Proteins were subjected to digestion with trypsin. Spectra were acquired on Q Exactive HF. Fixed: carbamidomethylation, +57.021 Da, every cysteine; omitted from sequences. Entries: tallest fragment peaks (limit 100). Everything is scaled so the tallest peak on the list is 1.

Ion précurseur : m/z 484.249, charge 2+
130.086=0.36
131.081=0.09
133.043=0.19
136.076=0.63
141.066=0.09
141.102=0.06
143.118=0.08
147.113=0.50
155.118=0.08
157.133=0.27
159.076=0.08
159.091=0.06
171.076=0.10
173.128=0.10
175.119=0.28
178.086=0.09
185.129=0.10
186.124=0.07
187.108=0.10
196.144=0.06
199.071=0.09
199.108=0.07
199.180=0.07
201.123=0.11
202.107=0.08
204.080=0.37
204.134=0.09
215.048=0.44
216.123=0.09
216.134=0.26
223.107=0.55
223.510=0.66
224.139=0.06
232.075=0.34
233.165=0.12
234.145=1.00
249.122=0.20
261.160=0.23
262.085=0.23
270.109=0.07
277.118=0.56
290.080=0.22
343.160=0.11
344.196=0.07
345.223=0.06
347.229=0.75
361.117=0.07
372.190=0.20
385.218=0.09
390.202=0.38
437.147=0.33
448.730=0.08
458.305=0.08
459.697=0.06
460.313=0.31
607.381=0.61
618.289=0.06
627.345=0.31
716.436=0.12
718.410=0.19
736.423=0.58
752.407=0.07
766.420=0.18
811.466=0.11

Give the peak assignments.
147.113 = y1+ +K, 234.145 = y2+ +S, 347.229 = y3+ +L, 460.313 = y4+ +L, 607.381 = y5+ +F, 736.423 = y6+ +E, 448.730 = y7++ +C, 232.075 = b2+ +AC, 361.117 = b3+ +E, 130.086 = y1-NH3+, 216.134 = y2-H2O+, 718.410 = y6-H2O+, 204.080 = a2+, 372.190 = int EFL-H2O, 390.202 = int EFL, 437.147 = int CEF, 133.043 = immonium C(cam)

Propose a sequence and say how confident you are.
1) ACEFLLSK (high)

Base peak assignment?
The peak at m/z 234.145 is y2+: the last 2 residues (SK), charge 1+.

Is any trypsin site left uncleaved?
The peptide contains none.

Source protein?
Terpene cyclase/mutase family member (KK1_015842, A0A151T2R4), residues 649 to 656.

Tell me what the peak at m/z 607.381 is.
m/z 607.381 represents y5+, namely the last 5 residues (FLLSK), charge 1+.